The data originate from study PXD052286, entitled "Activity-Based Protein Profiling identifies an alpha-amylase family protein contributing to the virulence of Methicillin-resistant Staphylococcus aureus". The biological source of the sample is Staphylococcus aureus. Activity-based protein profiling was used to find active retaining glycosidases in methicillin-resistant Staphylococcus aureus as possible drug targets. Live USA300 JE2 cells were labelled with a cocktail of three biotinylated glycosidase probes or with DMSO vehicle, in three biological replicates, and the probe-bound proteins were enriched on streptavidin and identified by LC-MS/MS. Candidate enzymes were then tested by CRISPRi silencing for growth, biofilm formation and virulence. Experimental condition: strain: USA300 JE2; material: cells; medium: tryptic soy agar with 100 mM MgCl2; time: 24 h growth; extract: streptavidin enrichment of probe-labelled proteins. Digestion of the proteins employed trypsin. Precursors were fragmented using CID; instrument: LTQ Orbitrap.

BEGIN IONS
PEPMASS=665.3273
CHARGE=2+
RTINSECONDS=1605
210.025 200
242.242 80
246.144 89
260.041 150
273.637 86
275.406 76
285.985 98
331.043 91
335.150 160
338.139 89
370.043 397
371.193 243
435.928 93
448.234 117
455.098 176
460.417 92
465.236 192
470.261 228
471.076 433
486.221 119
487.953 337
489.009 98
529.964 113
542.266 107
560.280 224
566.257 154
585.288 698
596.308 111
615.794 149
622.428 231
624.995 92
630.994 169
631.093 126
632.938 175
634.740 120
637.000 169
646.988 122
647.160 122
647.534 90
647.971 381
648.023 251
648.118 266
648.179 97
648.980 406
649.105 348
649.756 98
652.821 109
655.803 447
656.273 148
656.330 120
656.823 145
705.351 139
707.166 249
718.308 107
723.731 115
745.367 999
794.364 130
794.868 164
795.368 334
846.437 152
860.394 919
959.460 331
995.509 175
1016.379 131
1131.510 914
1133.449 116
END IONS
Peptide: VVGDVDPEAIC(cam)R - 0.99
Molecular formula: C55H92N16O20S
Theoretical neutral mass: 1328.6395 Da
Precursor error: +0.4 ppm
Measured neutral mass: 1328.640 Da
Peak assignments: y(2) = 335.150; b(4) = 371.193; y(3) = 448.234; b(5) = 470.261; y(10) 2+ = 566.257; b(6) = 585.288; y(11) 2+ = 615.794; y(6) = 745.367; y(7) = 860.394; y(8) = 959.460; b(10) = 995.509; y(10) = 1131.510